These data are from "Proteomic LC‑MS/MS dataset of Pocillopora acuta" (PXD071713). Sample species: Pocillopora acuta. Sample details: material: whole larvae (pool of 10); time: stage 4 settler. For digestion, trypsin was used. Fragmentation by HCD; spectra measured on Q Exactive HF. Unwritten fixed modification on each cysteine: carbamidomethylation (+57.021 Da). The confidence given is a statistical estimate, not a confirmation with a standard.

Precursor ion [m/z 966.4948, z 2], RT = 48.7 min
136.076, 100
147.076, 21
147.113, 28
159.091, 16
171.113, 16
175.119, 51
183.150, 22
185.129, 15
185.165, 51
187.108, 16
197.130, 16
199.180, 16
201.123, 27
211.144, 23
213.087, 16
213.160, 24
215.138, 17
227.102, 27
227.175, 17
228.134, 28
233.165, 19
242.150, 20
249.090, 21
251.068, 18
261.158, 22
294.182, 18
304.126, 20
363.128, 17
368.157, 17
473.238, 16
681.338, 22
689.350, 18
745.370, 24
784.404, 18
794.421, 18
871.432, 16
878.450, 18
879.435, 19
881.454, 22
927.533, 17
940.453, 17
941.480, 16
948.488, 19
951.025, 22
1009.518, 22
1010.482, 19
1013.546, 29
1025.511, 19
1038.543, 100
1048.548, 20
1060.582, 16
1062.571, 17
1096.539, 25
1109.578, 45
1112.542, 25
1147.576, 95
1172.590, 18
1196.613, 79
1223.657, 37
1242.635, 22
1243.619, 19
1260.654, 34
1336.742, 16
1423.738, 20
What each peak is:
m/z 147.11: y1
m/z 294.18: y2
m/z 681.34: y5
m/z 794.42: y6
m/z 1038.54: y8
m/z 1109.58: y9
m/z 1196.61: y10
m/z 1423.74: y12
m/z 261.16: b2
m/z 233.17: a2
m/z 745.37: internal PFLCQV
Rank 1: IFTM[Oxidation]NLSAPFLCQVFK (confidence 99%)
Modified residues: oxidation on M4; Theoretical neutral mass: 1930.9685 Da; Mass error: +3.4 ppm; Intensity explained: 23%; Precursor neutral mass: 1930.975 Da